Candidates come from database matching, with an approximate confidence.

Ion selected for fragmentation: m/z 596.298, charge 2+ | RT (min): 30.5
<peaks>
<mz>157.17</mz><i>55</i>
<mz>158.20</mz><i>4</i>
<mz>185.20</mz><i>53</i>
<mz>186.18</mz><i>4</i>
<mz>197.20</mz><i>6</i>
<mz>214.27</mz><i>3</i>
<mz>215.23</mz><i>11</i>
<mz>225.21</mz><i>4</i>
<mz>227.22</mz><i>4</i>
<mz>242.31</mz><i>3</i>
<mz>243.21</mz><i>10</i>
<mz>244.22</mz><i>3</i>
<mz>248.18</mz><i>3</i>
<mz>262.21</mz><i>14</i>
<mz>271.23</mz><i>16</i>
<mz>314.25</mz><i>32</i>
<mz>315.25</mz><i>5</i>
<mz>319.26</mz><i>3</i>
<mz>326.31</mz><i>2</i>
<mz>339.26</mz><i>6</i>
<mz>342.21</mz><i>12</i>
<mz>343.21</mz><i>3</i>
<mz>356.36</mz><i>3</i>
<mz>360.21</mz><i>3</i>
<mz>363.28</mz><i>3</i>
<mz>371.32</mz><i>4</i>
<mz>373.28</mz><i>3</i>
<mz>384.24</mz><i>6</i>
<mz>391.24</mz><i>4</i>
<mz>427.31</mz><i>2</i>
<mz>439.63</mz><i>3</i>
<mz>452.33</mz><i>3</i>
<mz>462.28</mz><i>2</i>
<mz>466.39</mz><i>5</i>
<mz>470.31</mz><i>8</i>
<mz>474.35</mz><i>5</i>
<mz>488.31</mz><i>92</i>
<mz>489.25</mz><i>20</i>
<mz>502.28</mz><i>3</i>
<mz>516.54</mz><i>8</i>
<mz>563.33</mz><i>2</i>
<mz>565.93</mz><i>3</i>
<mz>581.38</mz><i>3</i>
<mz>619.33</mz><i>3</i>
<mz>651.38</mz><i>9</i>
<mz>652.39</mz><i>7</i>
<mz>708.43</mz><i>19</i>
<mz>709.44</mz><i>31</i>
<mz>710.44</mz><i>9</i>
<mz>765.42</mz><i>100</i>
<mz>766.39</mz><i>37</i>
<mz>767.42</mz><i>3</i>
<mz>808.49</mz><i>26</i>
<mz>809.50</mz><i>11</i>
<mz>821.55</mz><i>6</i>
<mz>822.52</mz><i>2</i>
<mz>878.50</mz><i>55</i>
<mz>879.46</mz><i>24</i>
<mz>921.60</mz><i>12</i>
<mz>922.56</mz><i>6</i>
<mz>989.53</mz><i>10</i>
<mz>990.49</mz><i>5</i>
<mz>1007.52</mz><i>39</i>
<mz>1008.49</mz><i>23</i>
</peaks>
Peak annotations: 262.21 = y(2) +DK, 391.24 = y(3) +E, 488.31 = y(4) +P, 651.38 = y(5) +Y, 326.31 = y(5)++, 708.43 = y(6) +G, 765.42 = y(7) +G, 878.50 = y(8) +L, 1007.52 = y(9) +E, 185.20 = b(2) +AL, 314.25 = b(3) +E, 427.31 = b(4) +L, 373.28 = y(3)-H2O, 470.31 = y(4)-H2O, 989.53 = y(9)-H2O, 466.39 = b(5)-H2O, 157.17 = a(2), 489.25 = y(4) iso1, 766.39 = y(7) iso1, 879.46 = y(8) iso1, 1008.49 = y(9) iso1
Sequences that fit:
  ALELGGYPEDK (confident)
Bond coverage: 8 of 10; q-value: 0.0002; Neutral mass: 1190.581 Da; Order taken from the database: A1-L2, D10-K11

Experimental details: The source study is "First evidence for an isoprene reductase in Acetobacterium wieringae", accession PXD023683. Proteins were subjected to digestion with trypsin. Setup: Orbitrap Fusion Lumos, HCD. Fragment masses are of low resolution, good to about 0.5 m/z.